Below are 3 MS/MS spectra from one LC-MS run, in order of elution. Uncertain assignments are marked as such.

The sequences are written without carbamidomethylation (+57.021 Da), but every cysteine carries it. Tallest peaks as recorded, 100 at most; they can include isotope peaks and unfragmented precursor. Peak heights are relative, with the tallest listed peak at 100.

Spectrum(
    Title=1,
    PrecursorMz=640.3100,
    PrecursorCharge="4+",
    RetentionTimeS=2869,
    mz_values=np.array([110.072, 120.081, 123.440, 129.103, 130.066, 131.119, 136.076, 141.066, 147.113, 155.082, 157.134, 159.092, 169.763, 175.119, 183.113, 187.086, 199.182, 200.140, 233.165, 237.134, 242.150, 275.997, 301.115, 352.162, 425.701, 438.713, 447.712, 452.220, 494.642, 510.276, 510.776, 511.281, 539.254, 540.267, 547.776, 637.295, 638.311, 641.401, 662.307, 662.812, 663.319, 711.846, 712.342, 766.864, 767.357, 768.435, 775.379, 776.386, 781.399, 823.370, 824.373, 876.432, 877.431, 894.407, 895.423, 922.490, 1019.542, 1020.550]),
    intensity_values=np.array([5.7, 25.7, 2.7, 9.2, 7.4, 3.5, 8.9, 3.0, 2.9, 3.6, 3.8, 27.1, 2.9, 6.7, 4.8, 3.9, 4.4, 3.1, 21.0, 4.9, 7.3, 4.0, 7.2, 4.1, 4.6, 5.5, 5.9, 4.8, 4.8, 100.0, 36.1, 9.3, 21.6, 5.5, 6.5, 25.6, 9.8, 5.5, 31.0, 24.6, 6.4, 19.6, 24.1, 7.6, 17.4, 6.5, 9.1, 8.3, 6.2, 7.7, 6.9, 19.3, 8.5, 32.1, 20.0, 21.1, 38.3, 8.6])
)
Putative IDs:
1. VHDEGVWALQVNDAFTHVYSGGR isolated at M+1, probability 0.80
2. VHDEGVWALQ(deam)VNDAFTHVYSGGR, probability 0.10
A deamidated peptide is hard to tell from a heavier isotope of the unmodified one.
Species: Homo sapiens
Peak assignments (first sequence): [(175.119, "y1"), (539.254, "y5"), (775.379, "y7"), (876.432, "y8"), (438.713, "y8²⁺"), (547.776, "y10²⁺"), (662.307, "y12²⁺"), (711.846, "y13²⁺"), (237.134, "b2"), (352.162, "b3"), (637.295, "b6"), (823.370, "b7"), (894.407, "b8"), (447.712, "b8²⁺"), (766.864, "y14-H2O²⁺"), (767.357, "y14-NH3²⁺"), (242.150, "internal-LQ"), (301.115, "internal-NDA"), (110.072, "immonium H"), (120.081, "immonium F"), (136.076, "immonium Y"), (159.092, "immonium W"), (662.812, "y12²⁺ 13C"), (663.319, "y12²⁺ 13C2"), (712.342, "y13²⁺ 13C"), (776.386, "y7 13C"), (824.373, "b7 13C"), (877.431, "y8 13C")]

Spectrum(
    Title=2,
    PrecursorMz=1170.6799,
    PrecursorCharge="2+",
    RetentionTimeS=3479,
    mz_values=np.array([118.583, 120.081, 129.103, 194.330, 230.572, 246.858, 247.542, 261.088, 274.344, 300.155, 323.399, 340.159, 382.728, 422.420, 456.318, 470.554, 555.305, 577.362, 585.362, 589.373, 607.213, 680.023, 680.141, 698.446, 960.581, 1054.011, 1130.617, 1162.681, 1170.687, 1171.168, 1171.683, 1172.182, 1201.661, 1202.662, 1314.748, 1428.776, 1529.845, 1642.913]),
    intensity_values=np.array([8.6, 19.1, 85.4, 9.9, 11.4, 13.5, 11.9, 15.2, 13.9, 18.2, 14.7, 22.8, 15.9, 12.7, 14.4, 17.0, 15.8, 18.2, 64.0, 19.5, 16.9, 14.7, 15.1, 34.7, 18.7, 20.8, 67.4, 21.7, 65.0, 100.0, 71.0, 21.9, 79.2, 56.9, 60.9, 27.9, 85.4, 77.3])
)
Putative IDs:
1. TLKLEILTNLANEANISTLLR, probability 0.90
Molecular formula: C103H182N28O33 | Monoisotopic mass: 2339.3424 Da | Bond coverage: 9 of 20 | Species: Homo sapiens | Residues whose order the peaks leave open: T1-L4, N12-I16, S17-R21
Peak assignments: [(589.373, "y5"), (1130.617, "y10"), (1201.661, "y11"), (1314.748, "y12"), (1428.776, "y13"), (1529.845, "y14"), (1642.913, "y15"), (456.318, "b4"), (585.362, "b5"), (698.446, "b6"), (1170.687, "precursor²⁺"), (1202.662, "y11 13C")]

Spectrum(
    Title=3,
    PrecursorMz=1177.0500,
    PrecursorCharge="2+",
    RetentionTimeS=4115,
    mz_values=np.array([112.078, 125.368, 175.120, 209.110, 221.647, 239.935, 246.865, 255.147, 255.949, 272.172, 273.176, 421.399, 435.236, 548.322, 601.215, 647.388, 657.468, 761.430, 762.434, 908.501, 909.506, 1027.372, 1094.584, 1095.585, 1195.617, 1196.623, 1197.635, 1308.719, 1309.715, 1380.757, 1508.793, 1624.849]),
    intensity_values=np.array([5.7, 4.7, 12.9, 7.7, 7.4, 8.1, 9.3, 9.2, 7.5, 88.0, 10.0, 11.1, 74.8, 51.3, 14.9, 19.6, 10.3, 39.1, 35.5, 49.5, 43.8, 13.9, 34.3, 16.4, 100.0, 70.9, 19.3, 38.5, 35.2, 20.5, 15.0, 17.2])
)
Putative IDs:
1. DEGGNQQDEAITWFNVIYPR isolated at M+1, probability 0.90
Molecular formula: C104H150N28O35 | Monoisotopic mass: 2351.0818 Da | Bond coverage: 12 of 19 | Species: Homo sapiens | Residues whose order the peaks leave open: D1-Q6, Q7-D8, E9-A10
Peak assignments: [(175.120, "y1"), (272.172, "y2"), (435.236, "y3"), (548.322, "y4"), (647.388, "y5"), (761.430, "y6"), (908.501, "y7"), (1094.584, "y8"), (1195.617, "y9"), (1308.719, "y10"), (1508.793, "y12"), (601.215, "b6"), (255.147, "y2-NH3"), (1027.372, "b10-NH3"), (273.176, "y2 13C"), (762.434, "y6 13C"), (909.506, "y7 13C"), (1095.585, "y8 13C"), (1196.623, "y9 13C"), (1197.635, "y9 13C2"), (1309.715, "y10 13C")]

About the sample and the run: The sample originates from Homo sapiens. The peptides result from digestion with trypsin. Precursors were fragmented using HCD.